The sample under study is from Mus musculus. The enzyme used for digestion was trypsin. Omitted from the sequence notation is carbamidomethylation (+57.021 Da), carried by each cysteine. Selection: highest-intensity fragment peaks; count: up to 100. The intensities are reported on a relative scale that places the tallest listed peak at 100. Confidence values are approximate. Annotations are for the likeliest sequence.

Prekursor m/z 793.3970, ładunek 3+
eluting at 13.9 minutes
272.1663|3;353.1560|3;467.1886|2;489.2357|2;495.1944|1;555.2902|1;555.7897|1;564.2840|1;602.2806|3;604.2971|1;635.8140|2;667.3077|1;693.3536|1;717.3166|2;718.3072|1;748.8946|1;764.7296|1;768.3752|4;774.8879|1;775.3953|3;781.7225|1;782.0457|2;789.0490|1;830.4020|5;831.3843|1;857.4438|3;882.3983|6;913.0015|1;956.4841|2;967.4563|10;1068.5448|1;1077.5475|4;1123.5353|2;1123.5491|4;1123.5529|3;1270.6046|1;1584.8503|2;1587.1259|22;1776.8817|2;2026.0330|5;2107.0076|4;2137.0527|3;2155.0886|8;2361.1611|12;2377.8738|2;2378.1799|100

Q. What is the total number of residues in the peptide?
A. Length: 21 residues.

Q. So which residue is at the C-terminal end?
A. Arginine, written R.

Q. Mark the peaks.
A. 272.1663 y_2 +PR, 602.2806 y_5 +SNE, 717.3166 y_6 +D, 830.4020 y_7 +L, 967.4563 y_8 +H, 1123.5491 y_10 +GV, 1270.6046 y_11 +F, 635.8140 y_11²⁺, 748.8946 y_13²⁺ +LL, 913.0015 y_16²⁺ +IQS, 956.4841 y_17²⁺ +S, 2026.0330 y_18 +N, 1077.5475 y_19²⁺ +Q, 353.1560 b_3 +SHQ, 667.3077 b_6 +NSI, 882.3983 b_8 +QS, 774.8879 b_14²⁺, 1776.8817 b_16 +LD, 2107.0076 b_19 +SNE, 2137.0527 y_19-NH3, 1068.5448 y_19-H2O²⁺, 489.2357 b_9-H2O²⁺, 2378.1799 p

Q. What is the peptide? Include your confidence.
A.
1. SHQNSIQSLLFGVHLDSNEPR (99%)